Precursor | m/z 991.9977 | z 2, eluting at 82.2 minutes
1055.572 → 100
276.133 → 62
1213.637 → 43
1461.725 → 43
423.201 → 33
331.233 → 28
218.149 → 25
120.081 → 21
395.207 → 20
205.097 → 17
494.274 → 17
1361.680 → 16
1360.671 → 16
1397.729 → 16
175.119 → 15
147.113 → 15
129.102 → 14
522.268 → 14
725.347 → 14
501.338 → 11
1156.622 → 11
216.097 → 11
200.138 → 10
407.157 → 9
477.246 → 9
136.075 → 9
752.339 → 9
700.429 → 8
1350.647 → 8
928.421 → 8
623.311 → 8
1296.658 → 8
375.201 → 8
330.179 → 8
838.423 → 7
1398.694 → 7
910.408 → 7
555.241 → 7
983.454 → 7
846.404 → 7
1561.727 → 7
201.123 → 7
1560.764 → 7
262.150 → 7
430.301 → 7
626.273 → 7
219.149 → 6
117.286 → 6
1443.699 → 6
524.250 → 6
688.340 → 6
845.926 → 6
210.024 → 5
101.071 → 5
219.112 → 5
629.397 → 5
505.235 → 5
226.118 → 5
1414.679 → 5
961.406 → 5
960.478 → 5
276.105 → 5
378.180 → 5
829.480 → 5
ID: GFAFVTM[Oxidation]GTPEEAQAVIAK
How sure: 99%
Alternatives: -
Modified residues: oxidation on M7 | Calculated mass: 1981.9819 Da | Precursor error: -0.5 ppm | Explained intensity: 76% | Backbone bonds with an ion: 16 of 18 | Observed mass: 1981.981 Da
Fragment ions:
- imm. Q, 101.071
- imm. F, 120.081
- y1-H2O, 129.102
- y1, 147.113
- y2-H2O, 200.138
- y2-NH3, 201.123
- b2, 205.097
- y2, 218.149
- internal-FA, 219.112
- b3, 276.133
- y3, 331.233
- a4, 395.207
- internal-TM[Oxidation]GT, 407.157
- b4, 423.201
- y4, 430.301
- a5, 494.274
- y5, 501.338
- b5, 522.268
- internal-PEEAQ, 555.241
- b6, 623.311
- internal-PEEAQA, 626.273
- y6, 629.397
- y7, 700.429
- b7-H2O, 752.339
- y8, 829.480
- y16-NH3(2+), 845.926
- b9-H2O, 910.408
- b9, 928.421
- y10, 1055.572
- y11, 1156.622
- y12, 1213.637
- y13, 1360.671
- y13 13C, 1361.680
- y14-CH4SO, 1397.729
- y14-H2O, 1443.699
- y14, 1461.725

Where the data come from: The specimen is from Marchantia polymorpha. Sample conditions: run type: fraction series; material: thallus with rhizoids; pooled conditions: Tak-1, Tak-2, Mpfer-1, Mpmri-1; extract: strong cation exchange fractionation; fraction: SCX fraction 5. The proteins underwent trypsin digestion. Precursors were fragmented using HCD; instrument: Q Exactive Plus.